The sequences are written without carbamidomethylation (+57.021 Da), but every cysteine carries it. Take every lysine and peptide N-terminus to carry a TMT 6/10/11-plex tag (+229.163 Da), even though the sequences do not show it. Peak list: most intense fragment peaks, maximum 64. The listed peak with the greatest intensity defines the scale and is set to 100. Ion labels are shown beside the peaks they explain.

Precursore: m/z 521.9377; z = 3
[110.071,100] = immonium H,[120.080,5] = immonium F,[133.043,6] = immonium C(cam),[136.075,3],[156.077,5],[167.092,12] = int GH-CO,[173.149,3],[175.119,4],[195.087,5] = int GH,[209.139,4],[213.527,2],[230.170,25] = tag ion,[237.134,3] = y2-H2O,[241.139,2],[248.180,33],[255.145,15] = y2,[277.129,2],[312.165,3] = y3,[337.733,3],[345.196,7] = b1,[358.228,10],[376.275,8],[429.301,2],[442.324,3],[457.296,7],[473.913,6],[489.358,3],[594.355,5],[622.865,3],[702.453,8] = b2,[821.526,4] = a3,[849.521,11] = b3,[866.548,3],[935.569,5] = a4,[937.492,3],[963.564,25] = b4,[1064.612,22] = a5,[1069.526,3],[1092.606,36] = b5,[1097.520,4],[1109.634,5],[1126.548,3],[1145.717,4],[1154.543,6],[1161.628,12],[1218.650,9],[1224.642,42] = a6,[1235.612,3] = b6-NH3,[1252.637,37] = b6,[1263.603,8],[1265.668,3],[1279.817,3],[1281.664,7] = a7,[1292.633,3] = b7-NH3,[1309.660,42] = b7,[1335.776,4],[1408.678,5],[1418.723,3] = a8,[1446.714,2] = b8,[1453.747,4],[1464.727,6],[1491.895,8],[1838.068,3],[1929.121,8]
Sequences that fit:
1) DKFNECGHV	99%
Monoisotopic mass: 1562.7917 Da; Intensity explained: 67%; Cleavages seen: 8 of 8; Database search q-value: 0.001; Protein's organism: Homo sapiens; Precursor neutral mass: 1562.791 Da

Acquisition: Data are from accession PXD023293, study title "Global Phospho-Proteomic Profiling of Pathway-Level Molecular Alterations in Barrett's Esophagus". Sample from Homo sapiens. Experimental condition: material: esophageal biopsy; multiplexed: Barrett's esophagus, paired adjacent normal and non-Barrett's control biopsies. The digesting enzyme was trypsin. Data acquired on Q Exactive HF-X. Charge deconvolution was applied to those fragments whose charge was readable.